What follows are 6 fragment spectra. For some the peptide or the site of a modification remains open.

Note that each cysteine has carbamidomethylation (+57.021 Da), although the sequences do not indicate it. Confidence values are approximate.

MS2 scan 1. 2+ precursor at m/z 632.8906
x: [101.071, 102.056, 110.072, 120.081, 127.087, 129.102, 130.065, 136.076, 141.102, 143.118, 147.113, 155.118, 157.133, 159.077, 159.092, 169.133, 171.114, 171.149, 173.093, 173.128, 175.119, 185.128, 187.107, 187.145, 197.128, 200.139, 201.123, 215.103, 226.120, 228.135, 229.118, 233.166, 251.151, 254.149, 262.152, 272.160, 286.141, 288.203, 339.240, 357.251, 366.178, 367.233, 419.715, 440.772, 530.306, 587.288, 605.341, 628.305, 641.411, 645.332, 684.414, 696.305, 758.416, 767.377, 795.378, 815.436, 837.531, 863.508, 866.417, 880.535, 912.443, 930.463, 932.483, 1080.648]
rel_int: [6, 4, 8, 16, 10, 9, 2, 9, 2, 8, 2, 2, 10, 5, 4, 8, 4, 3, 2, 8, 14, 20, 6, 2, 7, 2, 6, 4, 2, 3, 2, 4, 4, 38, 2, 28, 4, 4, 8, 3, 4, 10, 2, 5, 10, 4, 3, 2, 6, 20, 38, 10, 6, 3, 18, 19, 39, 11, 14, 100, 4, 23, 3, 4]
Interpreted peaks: 175.119 = y1, 684.414 = y5, 880.535 = y7, 440.772 = y7(2+), 1080.648 = y9, 185.128 = b2, 272.160 = b3, 863.508 = y7-NH3, 254.149 = b3-H2O, 367.233 = b4-H2O, 157.133 = a2, 169.133 = int PV-CO, 173.128 = int LS-CO, 197.128 = int PV, 201.123 = int LS, 226.120 = int PQ, 101.071 = imm. Q
Interpretation: ALSIPVPQIK[Carbamyl]R
Certainty: highly likely
Next best: none

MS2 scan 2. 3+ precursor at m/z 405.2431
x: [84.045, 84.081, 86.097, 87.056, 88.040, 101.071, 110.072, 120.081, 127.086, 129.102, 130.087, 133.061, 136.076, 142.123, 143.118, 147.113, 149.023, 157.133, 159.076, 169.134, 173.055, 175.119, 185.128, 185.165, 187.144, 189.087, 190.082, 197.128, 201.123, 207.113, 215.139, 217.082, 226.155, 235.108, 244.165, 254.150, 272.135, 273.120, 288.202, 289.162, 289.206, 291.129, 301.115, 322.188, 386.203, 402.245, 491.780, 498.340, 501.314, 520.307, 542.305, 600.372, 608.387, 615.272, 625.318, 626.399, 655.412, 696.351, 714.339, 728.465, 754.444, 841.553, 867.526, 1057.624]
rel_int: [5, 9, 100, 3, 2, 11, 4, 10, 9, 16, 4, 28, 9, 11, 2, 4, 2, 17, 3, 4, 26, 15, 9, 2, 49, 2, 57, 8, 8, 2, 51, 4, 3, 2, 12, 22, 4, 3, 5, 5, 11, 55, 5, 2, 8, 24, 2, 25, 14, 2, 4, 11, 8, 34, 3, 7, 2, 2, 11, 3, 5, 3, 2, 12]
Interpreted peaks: -
Interpretation: no confident match

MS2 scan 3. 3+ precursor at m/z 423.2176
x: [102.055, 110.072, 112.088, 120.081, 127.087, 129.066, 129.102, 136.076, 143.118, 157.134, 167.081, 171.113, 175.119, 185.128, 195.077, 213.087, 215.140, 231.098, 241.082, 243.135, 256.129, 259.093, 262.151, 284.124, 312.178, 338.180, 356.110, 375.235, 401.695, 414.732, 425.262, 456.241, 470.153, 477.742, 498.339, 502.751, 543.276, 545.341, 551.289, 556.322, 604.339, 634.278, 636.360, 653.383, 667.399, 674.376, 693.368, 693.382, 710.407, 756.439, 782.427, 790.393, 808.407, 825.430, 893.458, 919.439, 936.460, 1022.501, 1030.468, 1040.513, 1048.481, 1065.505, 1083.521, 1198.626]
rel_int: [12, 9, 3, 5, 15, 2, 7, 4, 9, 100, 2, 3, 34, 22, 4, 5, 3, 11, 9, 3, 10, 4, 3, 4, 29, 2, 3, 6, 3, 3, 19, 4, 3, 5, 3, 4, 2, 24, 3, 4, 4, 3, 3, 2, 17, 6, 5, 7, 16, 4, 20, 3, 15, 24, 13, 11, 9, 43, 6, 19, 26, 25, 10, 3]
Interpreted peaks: 175.119 = y1, 312.178 = y2, 425.262 = y3, 653.383 = y5, 710.407 = y6, 825.430 = y7, 477.742 = y8(2+), 1083.521 = y9, 185.128 = b2, 636.360 = y5-NH3, 693.382 = y6-NH3, 808.407 = y7-NH3, 936.460 = y8-H2O, 1065.505 = y9-H2O, 157.134 = a2, 215.140 = int IE-CO, 231.098 = int EE-CO, 241.082 = int EE-H2O, 243.135 = int IE, 259.093 = int EE, 102.055 = imm. E, 110.072 = imm. H, 112.088 = imm. R-NH3
Interpretation: AIEEDGGK[Carbamyl]IHR
Certainty: highly likely
Next best: none

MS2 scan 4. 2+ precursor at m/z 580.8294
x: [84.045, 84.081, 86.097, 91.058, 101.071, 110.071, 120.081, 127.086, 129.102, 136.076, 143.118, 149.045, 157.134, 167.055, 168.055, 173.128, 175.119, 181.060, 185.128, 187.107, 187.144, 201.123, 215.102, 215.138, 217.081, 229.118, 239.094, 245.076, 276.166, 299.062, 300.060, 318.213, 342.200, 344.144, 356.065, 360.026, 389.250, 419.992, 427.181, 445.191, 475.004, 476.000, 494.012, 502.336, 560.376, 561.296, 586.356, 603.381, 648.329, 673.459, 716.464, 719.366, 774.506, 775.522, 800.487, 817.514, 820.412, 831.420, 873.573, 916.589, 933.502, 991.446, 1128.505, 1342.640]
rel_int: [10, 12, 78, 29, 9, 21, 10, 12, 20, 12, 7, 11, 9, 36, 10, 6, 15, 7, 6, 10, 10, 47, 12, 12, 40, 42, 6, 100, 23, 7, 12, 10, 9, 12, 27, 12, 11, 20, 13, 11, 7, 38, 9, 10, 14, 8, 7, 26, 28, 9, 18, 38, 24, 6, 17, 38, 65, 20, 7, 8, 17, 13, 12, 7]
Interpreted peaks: 318.213 = y2, 389.250 = y3, 502.336 = y4, 603.381 = y5, 716.464 = y6, 817.514 = y7, 916.589 = y8, 245.076 = b2, 344.144 = b3, 445.191 = b4, 129.102 = y1-H2O, 586.356 = y5-NH3, 800.487 = y7-NH3, 427.181 = b4-H2O, 217.081 = a2, 84.045 = imm. E-H2O, 84.081 = imm. K-NH3, 86.097 = imm. L/I
Interpretation: DEVTLTLAK[Carbamyl]K
Certainty: highly likely
Next best: none

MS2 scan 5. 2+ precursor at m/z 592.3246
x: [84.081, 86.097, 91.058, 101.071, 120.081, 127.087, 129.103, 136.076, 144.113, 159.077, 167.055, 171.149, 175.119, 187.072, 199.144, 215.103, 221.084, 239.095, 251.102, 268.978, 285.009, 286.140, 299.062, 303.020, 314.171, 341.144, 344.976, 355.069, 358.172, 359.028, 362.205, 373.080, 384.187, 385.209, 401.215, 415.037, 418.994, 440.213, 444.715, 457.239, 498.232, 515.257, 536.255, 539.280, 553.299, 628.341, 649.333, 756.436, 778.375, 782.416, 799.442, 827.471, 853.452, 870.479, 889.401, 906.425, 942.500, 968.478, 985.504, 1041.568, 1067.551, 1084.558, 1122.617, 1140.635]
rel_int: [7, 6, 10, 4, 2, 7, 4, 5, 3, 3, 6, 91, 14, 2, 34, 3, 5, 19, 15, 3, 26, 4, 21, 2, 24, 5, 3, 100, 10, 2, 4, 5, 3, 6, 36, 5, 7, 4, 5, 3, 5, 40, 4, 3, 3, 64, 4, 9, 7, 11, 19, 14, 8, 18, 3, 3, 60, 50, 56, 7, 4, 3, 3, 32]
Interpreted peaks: 175.119 = y1, 401.215 = y3, 515.257 = y4, 628.341 = y5, 799.442 = y6, 870.479 = y7, 985.504 = y8, 199.144 = b2, 314.171 = b3, 385.209 = b4, 384.187 = y3-NH3, 498.232 = y4-NH3, 782.416 = y6-NH3, 853.452 = y7-NH3, 968.478 = y8-NH3, 1067.551 = y9-NH3, 539.280 = b5-NH3, 171.149 = a2, 159.077 = int DA-CO, 187.072 = int DA, 215.103 = int VD, 286.140 = int VDA, 341.144 = int NPE, 358.172 = int DAK[Carbamyl], 457.239 = int VDAK[Carbamyl], 86.097 = imm. L/I
Interpretation: VVDAK[Carbamyl]LNPER
Certainty: highly likely
Next best: none

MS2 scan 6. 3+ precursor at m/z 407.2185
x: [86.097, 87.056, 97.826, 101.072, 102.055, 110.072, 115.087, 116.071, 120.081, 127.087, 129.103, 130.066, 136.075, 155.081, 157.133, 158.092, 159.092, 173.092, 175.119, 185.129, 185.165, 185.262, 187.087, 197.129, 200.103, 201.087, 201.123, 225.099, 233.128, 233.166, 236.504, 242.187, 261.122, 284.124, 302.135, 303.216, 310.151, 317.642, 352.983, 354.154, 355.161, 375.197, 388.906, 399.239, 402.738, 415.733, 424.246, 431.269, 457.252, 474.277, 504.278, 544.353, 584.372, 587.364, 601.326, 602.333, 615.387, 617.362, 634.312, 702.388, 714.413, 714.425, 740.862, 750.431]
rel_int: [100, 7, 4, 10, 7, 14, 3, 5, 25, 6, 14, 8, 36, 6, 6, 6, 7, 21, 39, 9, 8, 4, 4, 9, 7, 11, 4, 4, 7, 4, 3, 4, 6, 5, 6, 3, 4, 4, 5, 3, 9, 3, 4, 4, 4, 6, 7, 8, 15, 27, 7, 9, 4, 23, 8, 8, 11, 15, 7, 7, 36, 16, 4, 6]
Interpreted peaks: 175.119 = y1, 474.277 = y3, 587.364 = y4, 750.431 = y5, 424.246 = y6(2+), 201.087 = b2, 302.135 = b3, 158.092 = y1-NH3, 457.252 = y3-NH3, 415.733 = y6-NH3(2+), 284.124 = b3-H2O, 355.161 = b4-H2O, 173.092 = a2, 233.128 = int PY-CO, 261.122 = int PY, 86.097 = imm. L/I, 101.072 = imm. Q, 102.055 = imm. E, 136.075 = imm. Y
Interpretation: AETAPYLQK[Carbamyl]R
Certainty: highly likely
Next best: none

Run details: The sample material stems from Pseudomonas aeruginosa BWHPSA046. Peptides were produced with trypsin as the protease. Note that the instrument was Q Exactive Plus. Peaks come from MaxQuant's processed lists, in which most multiply charged fragments are given as 1+.